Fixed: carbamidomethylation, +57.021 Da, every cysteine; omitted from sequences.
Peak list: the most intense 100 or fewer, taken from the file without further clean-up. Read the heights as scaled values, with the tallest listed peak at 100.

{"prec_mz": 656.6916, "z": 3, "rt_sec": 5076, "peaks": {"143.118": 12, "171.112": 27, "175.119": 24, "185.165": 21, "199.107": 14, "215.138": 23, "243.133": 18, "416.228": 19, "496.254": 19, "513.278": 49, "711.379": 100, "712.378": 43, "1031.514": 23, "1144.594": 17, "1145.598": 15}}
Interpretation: IEGYDRIPSILPTPPSGR 0.90
Theoretical neutral mass: 1967.0476 Da
Error: +2.7 ppm
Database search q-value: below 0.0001
Measured neutral mass: 1967.053 Da
Assigned peaks:
171.112 → PT-CO internal
175.119 → y1
199.107 → PT internal
215.138 → a2
243.133 → b2
416.228 → y4
496.254 → y5-NH3
513.278 → y5
711.379 → y7
712.378 → y7 13C
1031.514 → b9
1144.594 → b10
1145.598 → b10 13C

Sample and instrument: The sample originates from Microbacterium sp. LEw-1055. Sample conditions: strain: Viu22. Cleaved with trypsin. MS instrument: Q Exactive HF.